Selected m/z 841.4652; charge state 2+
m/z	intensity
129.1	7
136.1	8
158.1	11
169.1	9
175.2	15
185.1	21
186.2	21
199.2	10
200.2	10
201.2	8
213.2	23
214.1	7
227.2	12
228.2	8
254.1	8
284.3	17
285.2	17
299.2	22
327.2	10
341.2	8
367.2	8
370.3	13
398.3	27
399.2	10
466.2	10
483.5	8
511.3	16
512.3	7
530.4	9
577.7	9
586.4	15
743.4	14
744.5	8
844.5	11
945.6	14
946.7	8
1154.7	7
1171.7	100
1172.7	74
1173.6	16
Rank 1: LVANLPETTGGVQLNR
Confidence: 0.99
Mods: none | Theoretical neutral mass: 1680.9159 Da | Precursor mass error: -0.0 ppm | Explained intensity: 66% | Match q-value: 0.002 | Source protein: Acetyl-CoA acetyltransferase (MSMEG_5721, A0R466) | Position in protein: 75-90 | Species: Mycolicibacterium smegmatis | Observed mass: 1680.916 Da | Specificity: one end was not made by the enzyme | Order not fixed by the main ion series: L1-V2, P6-E7, G10-V12, Q13-N15
Assignments: 175.2 [y1 +R], 530.4 [y4 +QLN], 743.4 [y7 +GGV], 844.5 [y8 +T], 945.6 [y9 +T], 1171.7 [y11 +PE], 586.4 [y11^2+], 213.2 [b2 +LV], 284.3 [b3 +A], 398.3 [b4 +N], 511.3 [b5 +L], 158.1 [y1-NH3], 1154.7 [y11-NH3], 185.1 [a2], 370.3 [a4], 483.5 [a5], 399.2 [b4 M+1], 744.5 [y7 M+1], 946.7 [y9 M+1], 1172.7 [y11 M+1]

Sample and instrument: The specimen is from Mycolicibacterium smegmatis. Cells grown in 7H9 to OD600 0.8, lysed by lysozyme, bead-beating and sonication; proteins run briefly on SDS-PAGE, in-gel trypsin digestion; nanoLC on Orbitrap Fusion, HCD, label-free. Sample conditions: material: whole cells; medium: Middlebrook 7H9; time: mid-exponential phase (OD600 0.8); genotype: wild type. The peptides come from proteins digested with trypsin. The data come from Orbitrap Fusion. Low-resolution MS/MS; allow 0.5 m/z on fragment masses.